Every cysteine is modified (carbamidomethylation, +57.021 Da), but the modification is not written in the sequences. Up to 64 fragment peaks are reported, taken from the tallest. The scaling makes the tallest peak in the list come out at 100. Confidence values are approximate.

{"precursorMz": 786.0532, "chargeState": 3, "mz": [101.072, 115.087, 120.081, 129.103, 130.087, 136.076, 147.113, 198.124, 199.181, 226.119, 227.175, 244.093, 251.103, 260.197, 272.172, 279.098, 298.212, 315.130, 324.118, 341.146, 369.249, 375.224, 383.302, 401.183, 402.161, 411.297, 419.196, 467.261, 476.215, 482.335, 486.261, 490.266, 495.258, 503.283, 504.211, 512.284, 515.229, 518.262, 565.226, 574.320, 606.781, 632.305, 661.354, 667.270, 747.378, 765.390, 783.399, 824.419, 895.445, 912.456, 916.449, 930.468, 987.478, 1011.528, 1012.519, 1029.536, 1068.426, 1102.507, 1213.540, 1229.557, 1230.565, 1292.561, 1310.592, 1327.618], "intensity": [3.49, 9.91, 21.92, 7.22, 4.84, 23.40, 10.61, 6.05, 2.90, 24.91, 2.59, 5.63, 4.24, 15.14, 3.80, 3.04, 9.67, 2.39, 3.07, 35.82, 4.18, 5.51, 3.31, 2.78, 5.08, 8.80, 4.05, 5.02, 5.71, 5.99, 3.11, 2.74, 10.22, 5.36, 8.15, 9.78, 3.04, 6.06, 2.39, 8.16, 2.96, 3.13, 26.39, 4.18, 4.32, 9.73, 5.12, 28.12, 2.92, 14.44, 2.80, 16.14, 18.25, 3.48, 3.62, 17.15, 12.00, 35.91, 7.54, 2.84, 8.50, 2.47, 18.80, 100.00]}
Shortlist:
1. VGIGANPSSFVPQDYYSAQDIK (99%)
Modifications: none; Elemental formula: C106H158N26O35; Theoretical neutral mass: 2355.1383 Da; Intensity explained: 84%; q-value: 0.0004; Protein: Adenylosuccinate synthetase (Tb11.02.1120, Q386E7); Protein's organism: Trypanosoma brucei; Observed mass: 2355.138 Da; Order not fixed by the main ion series: V1-N6, P7-S9
Fragment assignments: 1327.618 y11 | 1102.507 y9 | 341.146 internal PQD | 824.419 y7 | 661.354 y6 | 226.119 internal PQ | 136.076 imm. Y | 120.081 imm. F | 1310.592 y11-NH3 | 987.478 y8 | 1029.536 b11 | 930.468 b10 | 260.197 y2 | 912.456 b10-H2O | 147.113 y1 | 495.258 b6-NH3 | 512.284 b6 | 765.390 b9-H2O | 1230.565 y10 | 574.320 y5 | 504.211 internal PQDY | 1213.540 y10-NH3 | 129.103 a2 | 518.262 internal PSSFV | 198.124 internal PQ-CO | 244.093 internal QD | 375.224 y3 | 503.283 y4 | 783.399 b9 | 402.161 internal SAQD | 130.087 y1-NH3 | 251.103 internal YS | 667.270 internal PQDYY | 419.196 internal PSSF | 1012.519 b11-NH3 | 101.072 imm. Q | 1011.528 b11-H2O | 486.261 y4-NH3 | 279.098 internal DY | 606.781 y10-H2O++ | 315.130 internal AQD

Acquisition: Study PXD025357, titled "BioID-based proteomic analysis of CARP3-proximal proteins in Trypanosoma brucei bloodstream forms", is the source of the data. Sample origin: Trypanosoma brucei. Enzyme: trypsin. Measurements were performed with Q Exactive as the instrument. Where isotope peaks gave a fragment's charge, it was converted to its singly charged m/z.